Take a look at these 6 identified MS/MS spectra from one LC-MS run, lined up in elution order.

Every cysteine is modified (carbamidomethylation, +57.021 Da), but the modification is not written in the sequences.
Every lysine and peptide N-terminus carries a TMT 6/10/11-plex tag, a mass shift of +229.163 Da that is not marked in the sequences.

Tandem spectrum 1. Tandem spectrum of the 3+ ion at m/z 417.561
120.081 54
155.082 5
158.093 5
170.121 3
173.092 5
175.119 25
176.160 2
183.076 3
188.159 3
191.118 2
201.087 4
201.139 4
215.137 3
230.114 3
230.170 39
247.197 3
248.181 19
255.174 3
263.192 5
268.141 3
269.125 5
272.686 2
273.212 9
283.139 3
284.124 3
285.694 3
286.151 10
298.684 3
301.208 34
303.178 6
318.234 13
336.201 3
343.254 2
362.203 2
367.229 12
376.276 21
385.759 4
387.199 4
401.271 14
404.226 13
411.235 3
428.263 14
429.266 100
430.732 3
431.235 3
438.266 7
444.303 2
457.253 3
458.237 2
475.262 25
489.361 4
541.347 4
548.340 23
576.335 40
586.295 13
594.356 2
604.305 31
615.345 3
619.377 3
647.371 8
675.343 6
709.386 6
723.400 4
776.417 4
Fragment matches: 175.12 (y(1) +R), 303.18 (y(2) +Q), 404.23 (y(3) +T), 475.26 (y(4) +A), 604.31 (y(5) +E), 675.34 (y(6) +A), 301.21 (b(1) +A), 429.27 (b(2) +Q), 576.34 (b(3) +F), 647.37 (b(4) +A), 776.42 (b(5) +E), 158.09 (y(1)-17), 286.15 (y(2)-17), 387.20 (y(3)-17), 457.25 (y(4)-18), 458.24 (y(4)-17), 586.30 (y(5)-18), 273.21 (a(1)), 401.27 (a(2)), 548.34 (a(3)), 619.38 (a(4)), 155.08 (AT-18 internal), 173.09 (AT internal), 183.08 (AE-18 internal), 201.09 (AE internal), 230.11 (TQ internal), 120.08 (imm(F)), 230.17 (intact tag)
ID: AQFAEATQR
Certainty: 0.99
Chemical formula: C51[13C]4H88N15[15N]O17 | From protein: E3 UFM1-protein ligase 1 (UFL1, O94874)

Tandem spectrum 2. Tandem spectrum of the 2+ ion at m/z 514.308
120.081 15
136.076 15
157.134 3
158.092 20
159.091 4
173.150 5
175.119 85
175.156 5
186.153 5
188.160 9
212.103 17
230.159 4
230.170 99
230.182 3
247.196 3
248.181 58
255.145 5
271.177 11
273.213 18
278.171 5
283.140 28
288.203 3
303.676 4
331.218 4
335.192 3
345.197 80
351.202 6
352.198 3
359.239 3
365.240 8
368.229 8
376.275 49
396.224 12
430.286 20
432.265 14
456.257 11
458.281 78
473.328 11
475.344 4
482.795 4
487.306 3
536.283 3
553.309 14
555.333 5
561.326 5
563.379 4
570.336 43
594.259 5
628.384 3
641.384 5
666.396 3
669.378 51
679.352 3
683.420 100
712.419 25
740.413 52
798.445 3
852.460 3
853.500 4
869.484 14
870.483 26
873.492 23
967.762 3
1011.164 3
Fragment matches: 175.12 (y(1) +R), 288.20 (y(2) +I), 359.24 (y(3) +A), 570.34 (y(5) +PN), 683.42 (y(6) +I), 345.20 (b(1) +D), 458.28 (b(2) +I), 555.33 (b(3) +P), 669.38 (b(4) +N), 740.41 (b(5) +A), 853.50 (b(6) +I), 158.09 (y(1)-17), 271.18 (y(2)-17), 456.26 (y(4)-17), 553.31 (y(5)-17), 666.40 (y(6)-17), 430.29 (a(2)), 641.38 (a(4)), 712.42 (a(5)), 212.10 (PN internal), 283.14 (PNA internal), 396.22 (IPNA internal), 230.17 (intact tag)
ID: DIPNAIR
Certainty: 0.99
Chemical formula: C42[13C]4H79N12[15N]O13 | From protein: Piezo-type mechanosensitive ion channel component 1 (PIEZO1, Q92508)

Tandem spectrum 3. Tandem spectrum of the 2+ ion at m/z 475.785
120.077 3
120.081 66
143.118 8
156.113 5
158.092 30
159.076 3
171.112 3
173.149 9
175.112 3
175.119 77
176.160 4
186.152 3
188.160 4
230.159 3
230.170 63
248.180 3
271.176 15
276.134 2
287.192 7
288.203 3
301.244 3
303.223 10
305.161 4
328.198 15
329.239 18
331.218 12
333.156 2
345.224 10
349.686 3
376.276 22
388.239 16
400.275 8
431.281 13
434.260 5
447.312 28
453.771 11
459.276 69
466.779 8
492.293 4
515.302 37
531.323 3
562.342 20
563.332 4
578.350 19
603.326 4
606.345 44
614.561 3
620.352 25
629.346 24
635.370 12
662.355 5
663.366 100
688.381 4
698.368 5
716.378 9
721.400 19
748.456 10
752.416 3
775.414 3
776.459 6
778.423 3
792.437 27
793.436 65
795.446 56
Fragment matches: 175.12 (y(1) +R), 288.20 (y(2) +L), 345.22 (y(3) +G), 492.29 (y(4) +F), 563.33 (y(5) +A), 620.35 (y(6) +G), 331.22 (b(1) +T), 388.24 (b(2) +G), 459.28 (b(3) +A), 606.35 (b(4) +F), 663.37 (b(5) +G), 158.09 (y(1)-17), 271.18 (y(2)-17), 328.20 (y(3)-17), 603.33 (y(6)-17), 303.22 (a(1)), 431.28 (a(3)), 578.35 (a(4)), 635.37 (a(5)), 466.78 (precursor-18^2), 143.12 (GL-28 internal), 171.11 (GL internal), 276.13 (GAF internal), 333.16 (GAFG internal), 120.08 (imm(F)), 230.17 (intact tag)
ID: TGAFGLR
Certainty: 0.99
Chemical formula: C40[13C]4H72N11[15N]O11 | From protein: Laminin subunit beta-2 (LAMB2, P55268)

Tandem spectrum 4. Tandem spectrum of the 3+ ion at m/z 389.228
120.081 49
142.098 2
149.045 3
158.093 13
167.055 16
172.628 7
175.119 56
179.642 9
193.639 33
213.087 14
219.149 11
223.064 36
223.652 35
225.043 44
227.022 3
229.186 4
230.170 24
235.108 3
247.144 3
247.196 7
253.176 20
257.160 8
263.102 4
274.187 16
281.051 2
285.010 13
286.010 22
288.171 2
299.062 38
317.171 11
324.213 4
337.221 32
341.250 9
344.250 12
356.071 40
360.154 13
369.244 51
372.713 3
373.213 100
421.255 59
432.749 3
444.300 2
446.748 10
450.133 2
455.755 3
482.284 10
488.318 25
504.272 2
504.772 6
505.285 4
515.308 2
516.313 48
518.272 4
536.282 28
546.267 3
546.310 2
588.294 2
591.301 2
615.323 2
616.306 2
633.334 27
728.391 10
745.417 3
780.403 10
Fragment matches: 175.12 (y(1) +R), 274.19 (y(2) +V), 421.26 (y(3) +F), 536.28 (y(4) +D), 633.33 (y(5) +P), 317.17 (y(5)^2), 780.40 (y(6) +F), 193.64 (b(1)^2 +R), 745.42 (b(4) +FPD), 373.21 (b(4)^2), 446.75 (b(5)^2 +F), 158.09 (y(1)-17), 257.16 (y(2)-17), 518.27 (y(4)-18), 615.32 (y(5)-18), 616.31 (y(5)-17), 516.31 (b(2)-17), 728.39 (b(4)-17), 213.09 (PD internal), 219.15 (FV-28 internal), 235.11 (DF-28 internal), 247.14 (FV internal), 263.10 (DF internal), 360.15 (FPD internal), 120.08 (imm(F)), 230.17 (intact tag)
ID: RFPDFVR
Certainty: 0.99
Chemical formula: C52[13C]4H85N14[15N]O12 | From protein: Queuine tRNA-ribosyltransferase catalytic subunit 1 (QTRT1, Q9BXR0)

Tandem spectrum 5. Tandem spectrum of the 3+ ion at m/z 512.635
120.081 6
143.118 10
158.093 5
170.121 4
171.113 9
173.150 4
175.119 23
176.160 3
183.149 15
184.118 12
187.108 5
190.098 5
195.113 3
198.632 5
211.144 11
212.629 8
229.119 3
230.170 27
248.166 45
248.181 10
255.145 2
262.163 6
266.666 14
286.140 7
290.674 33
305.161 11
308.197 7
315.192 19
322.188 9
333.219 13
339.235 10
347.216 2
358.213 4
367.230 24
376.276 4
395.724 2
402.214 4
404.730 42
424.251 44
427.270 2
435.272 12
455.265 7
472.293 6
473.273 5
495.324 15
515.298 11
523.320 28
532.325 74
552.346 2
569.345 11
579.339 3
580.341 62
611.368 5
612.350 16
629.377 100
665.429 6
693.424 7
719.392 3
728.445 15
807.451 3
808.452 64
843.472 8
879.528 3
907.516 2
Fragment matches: 175.12 (y(1) +R), 322.19 (y(2) +F), 435.27 (y(3) +I), 532.33 (y(4) +P), 266.67 (y(4)^2), 629.38 (y(5) +P), 315.19 (y(5)^2), 728.45 (y(6) +V), 843.47 (y(7) +D), 367.23 (b(1) +H), 184.12 (b(1)^2), 424.25 (b(2) +G), 212.63 (b(2)^2), 523.32 (b(3) +V), 262.16 (b(3)^2), 580.34 (b(4) +G), 290.67 (b(4)^2), 693.42 (b(5) +L), 347.22 (b(5)^2), 808.45 (b(6) +D), 404.73 (b(6)^2), 907.52 (b(7) +V), 158.09 (y(1)-17), 305.16 (y(2)-17), 515.30 (y(4)-17), 612.35 (y(5)-17), 395.72 (b(6)-18^2), 339.24 (a(1)), 495.32 (a(3)), 552.35 (a(4)), 665.43 (a(5)), 879.53 (a(7)), 143.12 (GL-28 internal), 171.11 (GL internal), 183.15 (PI-28 internal), 195.11 (PP internal), 211.14 (PI internal), 229.12 (LD internal), 286.14 (GLD internal), 308.20 (PPI internal), 358.21 (PIF internal), 455.27 (PPIF internal), 120.08 (imm(F)), 230.17 (intact tag)
ID: HGVGLDVPPIFR
Certainty: 0.99
Chemical formula: C69[13C]4H115N18[15N]O17 | From protein: Schlafen family member 5 (SLFN5, Q08AF3)

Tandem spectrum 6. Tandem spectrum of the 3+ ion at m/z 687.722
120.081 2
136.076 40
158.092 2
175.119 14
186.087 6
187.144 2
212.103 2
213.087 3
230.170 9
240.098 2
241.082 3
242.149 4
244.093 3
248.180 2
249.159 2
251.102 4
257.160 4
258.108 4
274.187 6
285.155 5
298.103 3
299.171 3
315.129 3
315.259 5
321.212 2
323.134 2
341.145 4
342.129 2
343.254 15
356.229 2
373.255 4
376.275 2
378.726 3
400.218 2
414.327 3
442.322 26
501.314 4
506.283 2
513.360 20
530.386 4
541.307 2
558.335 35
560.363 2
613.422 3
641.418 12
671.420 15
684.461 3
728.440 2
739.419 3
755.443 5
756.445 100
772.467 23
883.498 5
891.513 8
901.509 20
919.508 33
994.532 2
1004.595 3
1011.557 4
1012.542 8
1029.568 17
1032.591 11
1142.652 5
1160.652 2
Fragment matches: 175.12 (y(1) +R), 274.19 (y(2) +V), 373.26 (y(3) +V), 501.31 (y(4) +Q), 558.34 (y(5) +G), 671.42 (y(6) +L), 772.47 (y(7) +T), 901.51 (y(8) +E), 1029.57 (y(9) +Q), 1142.65 (y(10) +L), 343.25 (b(1) +L), 442.32 (b(2) +V), 513.36 (b(3) +A), 641.42 (b(4) +Q), 756.45 (b(5) +D), 919.51 (b(6) +Y), 1032.59 (b(7) +L), 1160.65 (b(8) +Q), 158.09 (y(1)-17), 257.16 (y(2)-17), 356.23 (y(3)-17), 541.31 (y(5)-17), 755.44 (y(7)-17), 883.50 (y(8)-18), 1011.56 (y(9)-18), 1012.54 (y(9)-17), 506.28 (y(9)-18^2), 739.42 (b(5)-17), 315.26 (a(1)), 414.33 (a(2)), 613.42 (a(4)), 891.51 (a(6)), 1004.60 (a(7)), 186.09 (GQ internal), 240.10 (QE-18 internal), 242.15 (LQ internal), 244.09 (QD internal), 258.11 (QE internal), 285.16 (GQV internal), 299.17 (VAQ internal), 315.13 (AQD internal), 400.22 (TLGQ internal), 136.08 (imm(Y)), 230.17 (intact tag)
ID: LVAQDYLQETLGQVVR
Certainty: 0.99
Chemical formula: C89[13C]4H154N23[15N]O28 | From protein: RAS protein activator like-3 (RASAL3, Q86YV0)

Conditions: The sample material stems from Homo sapiens. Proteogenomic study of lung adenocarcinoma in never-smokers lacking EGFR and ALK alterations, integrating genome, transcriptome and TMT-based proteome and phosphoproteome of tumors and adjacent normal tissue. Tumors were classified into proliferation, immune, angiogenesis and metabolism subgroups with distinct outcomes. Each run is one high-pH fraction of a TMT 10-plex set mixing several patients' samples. Conditions of this sample: material: lung tissue; clinical group: never-smoker lung adenocarcinoma without EGFR or ALK alteration; extract: tryptic peptides, high-pH reversed-phase fraction, global proteome; fraction: 10. Protease used: trypsin. Peptides were fragmented with HCD and the spectra were recorded on Q Exactive.